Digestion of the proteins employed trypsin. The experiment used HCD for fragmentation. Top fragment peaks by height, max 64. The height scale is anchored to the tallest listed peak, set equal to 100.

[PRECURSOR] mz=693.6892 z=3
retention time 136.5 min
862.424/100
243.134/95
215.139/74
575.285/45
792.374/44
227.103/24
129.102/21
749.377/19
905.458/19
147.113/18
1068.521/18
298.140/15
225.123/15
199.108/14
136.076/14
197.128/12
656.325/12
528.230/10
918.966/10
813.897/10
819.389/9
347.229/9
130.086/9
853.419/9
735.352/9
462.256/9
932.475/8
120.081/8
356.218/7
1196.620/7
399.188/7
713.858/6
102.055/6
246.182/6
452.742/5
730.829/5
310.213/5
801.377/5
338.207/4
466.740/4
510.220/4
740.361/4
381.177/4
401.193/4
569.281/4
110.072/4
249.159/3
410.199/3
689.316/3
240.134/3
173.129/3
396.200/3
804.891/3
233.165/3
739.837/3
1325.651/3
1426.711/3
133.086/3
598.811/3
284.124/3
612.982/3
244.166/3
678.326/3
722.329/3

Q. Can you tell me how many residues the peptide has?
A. It contains 19 residues.

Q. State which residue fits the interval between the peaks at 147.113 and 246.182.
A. The two peaks differ by 99.069; this matches valine (V), residue mass 99.068.

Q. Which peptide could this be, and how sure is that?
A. ELIPEATEKYLGGTDDTVK (99%)

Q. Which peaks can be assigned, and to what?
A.
mz,ion
102.055,a1
129.102,y1-H2O
130.086,y1-NH3
136.076,Imm-Y
147.113,y1
199.108,internal PE-CO
215.139,a2
225.123,b2-H2O
227.103,internal PE
243.134,b2
246.182,y2
298.140,internal PEA
338.207,b3-H2O
347.229,y3
356.218,b3
399.188,internal PEAT
462.256,y4
528.230,internal PEATE
575.285,y16^3
598.811,y11^2
612.982,y17^3
656.325,internal PEATEK
678.326,y6
713.858,y13^2
735.352,y7
749.377,y14^2
792.374,y8
804.891,y15-H2O^2
813.897,y15^2
853.419,y16-H2O^2
862.424,y16^2
905.458,y9
918.966,y17^2
1068.521,y10
1196.620,y11
1325.651,y12
1426.711,y13